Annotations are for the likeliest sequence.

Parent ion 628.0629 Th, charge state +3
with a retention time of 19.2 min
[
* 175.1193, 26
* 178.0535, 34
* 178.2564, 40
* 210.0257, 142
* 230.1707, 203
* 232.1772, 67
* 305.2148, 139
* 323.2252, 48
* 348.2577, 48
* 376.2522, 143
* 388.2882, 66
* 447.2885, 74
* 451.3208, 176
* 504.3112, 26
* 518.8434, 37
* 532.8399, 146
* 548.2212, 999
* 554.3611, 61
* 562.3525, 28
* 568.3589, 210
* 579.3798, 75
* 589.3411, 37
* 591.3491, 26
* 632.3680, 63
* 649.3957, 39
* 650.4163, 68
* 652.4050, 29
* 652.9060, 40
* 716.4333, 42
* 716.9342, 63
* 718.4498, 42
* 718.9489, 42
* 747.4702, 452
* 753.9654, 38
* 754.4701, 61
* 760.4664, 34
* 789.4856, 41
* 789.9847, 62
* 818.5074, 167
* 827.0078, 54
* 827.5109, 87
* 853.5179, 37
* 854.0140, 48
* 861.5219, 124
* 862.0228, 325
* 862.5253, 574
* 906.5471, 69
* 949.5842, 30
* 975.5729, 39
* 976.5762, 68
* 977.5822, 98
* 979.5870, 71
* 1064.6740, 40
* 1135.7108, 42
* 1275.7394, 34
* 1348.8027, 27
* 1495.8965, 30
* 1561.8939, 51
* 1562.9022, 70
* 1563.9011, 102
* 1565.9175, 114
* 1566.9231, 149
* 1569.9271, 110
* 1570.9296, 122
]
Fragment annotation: 305.2148 intact tag, 348.2577 a1, 376.2522 b1, 447.2885 b2, 451.3208 y1, 504.3112 b3, 532.8399 b5^2+, 562.3525 y2-NH3, 568.3589 b6^2+, 579.3798 y2, 632.3680 b4, 650.4163 y3, 652.4050 b8^2+, 652.9060 b8^2+ iso1, 716.4333 b9^2+, 716.9342 b9^2+ iso1, 718.4498 y8^2+, 718.9489 y8^2+ iso1, 747.4702 y4, 753.9654 y9^2+, 754.4701 y9^2+ iso1, 818.5074 y5, 1064.6740 b5, 1135.7108 b6
Peptide matches:
1. (+304.21)-AAGQK(+304.21)APAQK(+304.21)	0.99
Formula: C65[13C]21H147N17[15N]6O22
Calculated monoisotopic mass: 1881.1618 Da
Precursor error: +2.7 ppm
Matched intensity: 34%
Bonds covered: 9 of 9
Measured neutral mass: 1881.167 Da
Residues whose order the peaks leave open: none

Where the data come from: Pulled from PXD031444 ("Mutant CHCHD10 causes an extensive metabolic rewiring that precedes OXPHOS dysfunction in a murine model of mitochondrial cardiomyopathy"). The sample is from Mus musculus. Experimental condition: material: heart. Protein digestion was performed with trypsin. The spectra come from Orbitrap Fusion Lumos, and fragmentation was by HCD.